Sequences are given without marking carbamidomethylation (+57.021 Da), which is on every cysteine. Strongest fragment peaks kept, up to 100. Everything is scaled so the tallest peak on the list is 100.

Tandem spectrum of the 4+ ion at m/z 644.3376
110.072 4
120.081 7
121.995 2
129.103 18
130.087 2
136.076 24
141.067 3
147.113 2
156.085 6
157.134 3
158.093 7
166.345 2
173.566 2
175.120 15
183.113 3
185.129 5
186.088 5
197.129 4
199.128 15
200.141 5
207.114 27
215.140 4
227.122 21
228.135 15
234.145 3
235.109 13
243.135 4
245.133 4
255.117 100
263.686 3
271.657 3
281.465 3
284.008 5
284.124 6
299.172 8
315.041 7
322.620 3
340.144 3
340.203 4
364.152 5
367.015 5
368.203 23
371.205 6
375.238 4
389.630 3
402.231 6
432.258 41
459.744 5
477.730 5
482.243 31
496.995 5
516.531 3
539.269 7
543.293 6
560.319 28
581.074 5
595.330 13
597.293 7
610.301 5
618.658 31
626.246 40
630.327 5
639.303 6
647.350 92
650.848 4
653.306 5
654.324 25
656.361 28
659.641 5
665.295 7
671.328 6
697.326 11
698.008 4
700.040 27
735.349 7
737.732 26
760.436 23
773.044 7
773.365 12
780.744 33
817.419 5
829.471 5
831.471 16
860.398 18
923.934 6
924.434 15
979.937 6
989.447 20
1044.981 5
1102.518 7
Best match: AYELMLGFYGIRLEDRGTGTVGR - 0.90
PTMs: none
Elemental formula: C114H180N32O34S
Source protein: Opioid growth factor receptor (OGFR, Q9NZT2)
Residues: 170-192
Taxon: Homo sapiens
Stretches of unproven order: A1-Y2, G7-E14, G17-G19, T20-G22
Matched peaks: 120.081 imm(F), 136.076 imm(Y), 158.093 y1-NH3, 175.120 y1, 207.114 a2, 235.109 b2, 364.152 b3, 402.231 y8²⁺, 432.258 y4, 459.744 y9²⁺, 618.658 y17³⁺, 630.327 y7-NH3, 647.350 y7, 656.361 y18³⁺, 700.040 y19³⁺, 737.732 y20³⁺, 780.744 y21³⁺

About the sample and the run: The sample under study is from Homo sapiens. The protease used was trypsin. Fragmentation = HCD.